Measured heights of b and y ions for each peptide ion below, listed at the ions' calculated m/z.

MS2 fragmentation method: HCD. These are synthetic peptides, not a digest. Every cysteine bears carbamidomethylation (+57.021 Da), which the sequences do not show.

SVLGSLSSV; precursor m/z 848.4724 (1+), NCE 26
187.1077	22 b2
205.1183	8 y2
292.1503	22 y3
300.1918	14 b3
357.2133	20 b4
405.2344	20 y4
444.2453	73 b5
492.2664	20 y5
549.2878	49 y6
557.3293	60 b6
644.3614	76 b7
662.3719	100 y7
731.3934	52 b8

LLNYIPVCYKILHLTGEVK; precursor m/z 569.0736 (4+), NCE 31
147.1128	5 y1
227.1754	18 b2
246.1812	11 y2
341.2183	6 b3
432.2453	4 y4
448.7636	1 y8 2+
487.6025	1 y12 3+
504.2816	4 b4
533.2930	6 y5
552.9763	36 y14 3+
590.6710	8 y15 3+
617.3657	1 b5
646.3770	6 y6
650.8848	3 y11 2+
683.0397	1 y17 3+
714.4185	1 b6
730.9001	16 y12 2+
780.4343	7 y13 2+
783.4359	6 y7
828.9608	100 y14 2+
885.5027	13 y15 2+
896.5200	5 y8
967.0344	2 y16 2+
973.5176	1 b8
1009.6041	4 y9
1137.6990	2 y10
1300.7623	2 y11
1460.7930	1 y12
1656.9142	1 y14

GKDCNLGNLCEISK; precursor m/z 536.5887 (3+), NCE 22
147.1128	9 y1
186.1237	6 b2
234.1448	25 y2
288.1158	4 b5 2+
301.1506	2 b3
318.6547	10 y5 2+
344.6578	17 b6 2+
347.2289	8 y3
373.1685	16 b7 2+
375.1967	24 y6 2+
430.1900	16 b8 2+
432.2182	12 y7 2+
460.7289	8 y8 2+
476.2715	23 y4
486.7320	24 b9 2+
517.2710	9 y9 2+
566.7473	1 b10 2+
575.2242	35 b5
631.2686	4 b11 2+
636.3021	100 y5
687.8107	3 b12 2+
688.3083	18 b6
711.8212	2 y12 2+
731.3267	2 b13 2+
745.3298	16 b7
749.3862	41 y6
859.3727	33 b8
863.4291	43 y7
920.4506	43 y8
972.4567	5 b9
1033.5347	1 y9
1261.5300	1 b11

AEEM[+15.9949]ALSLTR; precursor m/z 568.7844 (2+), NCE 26
175.1190	9 y1
201.0870	48 b2
276.1666	20 y2
295.1870	1 y5 2+
330.7056	1 y6 2+
389.2507	22 y3
404.2233	8 y7 2+
468.7446	41 y8 2+
476.2827	100 y4
477.1650	14 b4
533.2659	6 y9 2+
548.2021	15 b5
589.3668	51 y5
660.4039	60 y6
661.2861	10 b6
748.3182	3 b7
807.4393	36 y7
861.4022	1 b8
936.4819	43 y8
962.4500	1 b9
1065.5245	1 y9

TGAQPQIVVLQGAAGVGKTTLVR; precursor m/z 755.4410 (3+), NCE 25
159.0764	3 b2
230.1135	9 b3
358.1721	26 b4
629.3673	1 y13 2+
685.9094	1 y14 2+
696.3675	1 b7
735.4435	7 y15 2+
774.4832	1 y7
784.9778	8 y16 2+
841.5198	5 y17 2+
905.5491	3 y18 2+
930.5731	1 y9
954.0754	100 y19 2+
1001.6102	2 y10
1018.1047	4 y20 2+
1053.6233	2 y21 2+
1129.6688	2 y12

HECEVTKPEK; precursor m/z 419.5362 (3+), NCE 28
147.1128	29 y1
267.1088	31 b2
278.5946	9 b4 2+
373.2082	100 y3
427.1394	23 b3
501.3031	11 y4
555.7479	12 b9 2+
556.1820	90 b4
560.2712	15 y9 2+
602.3508	56 y5
655.2504	23 b5